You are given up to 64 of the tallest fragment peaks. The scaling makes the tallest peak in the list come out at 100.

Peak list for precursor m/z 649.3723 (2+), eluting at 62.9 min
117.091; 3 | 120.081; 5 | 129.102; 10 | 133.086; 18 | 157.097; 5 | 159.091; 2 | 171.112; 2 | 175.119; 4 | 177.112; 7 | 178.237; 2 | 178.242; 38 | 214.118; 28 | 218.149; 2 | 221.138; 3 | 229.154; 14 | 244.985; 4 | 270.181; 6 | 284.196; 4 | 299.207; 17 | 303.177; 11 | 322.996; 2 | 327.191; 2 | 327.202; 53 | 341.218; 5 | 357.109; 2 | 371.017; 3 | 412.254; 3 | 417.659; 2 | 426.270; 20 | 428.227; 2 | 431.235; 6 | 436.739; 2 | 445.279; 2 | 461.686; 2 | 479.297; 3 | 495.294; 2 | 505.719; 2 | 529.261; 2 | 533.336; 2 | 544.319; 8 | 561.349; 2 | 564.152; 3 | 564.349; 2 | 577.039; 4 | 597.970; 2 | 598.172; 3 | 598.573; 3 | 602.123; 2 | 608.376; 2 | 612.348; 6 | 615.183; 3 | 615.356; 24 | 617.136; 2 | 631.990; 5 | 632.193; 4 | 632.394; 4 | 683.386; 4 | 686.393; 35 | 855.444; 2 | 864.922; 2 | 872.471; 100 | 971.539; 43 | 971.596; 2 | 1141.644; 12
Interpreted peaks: 175.119 (y1), 303.177 (y3), 431.235 (y4), 544.319 (y5), 615.356 (y6), 686.393 (y7), 872.471 (y8), 436.739 (y8++), 971.539 (y9), 1141.644 (y11), 157.097 (b1), 214.118 (b2), 327.202 (b3), 426.270 (b4), 612.348 (b5), 683.386 (b6), 855.444 (y8-NH3), 428.227 (y8-NH3++), 129.102 (a1), 299.207 (a3), 171.112 (int GL), 270.181 (int GLV), 159.091 (imm(W))
Top candidate: [Carbamyl]-LGLVWAALQGAR
Certainty: probable
Theoretical neutral mass: 1296.7303 Da; Precursor mass error: -0.2 ppm; Bond coverage: 10 of 11; Species: Homo sapiens; Neutral mass: 1296.730 Da

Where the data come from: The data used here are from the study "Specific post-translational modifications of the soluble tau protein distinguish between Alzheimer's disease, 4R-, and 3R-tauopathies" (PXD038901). Sample species: Homo sapiens. Sample conditions: material: post mortem brain cortex. Proteolysis was carried out with trypsin. Instrument: Orbitrap Fusion Lumos, HCD.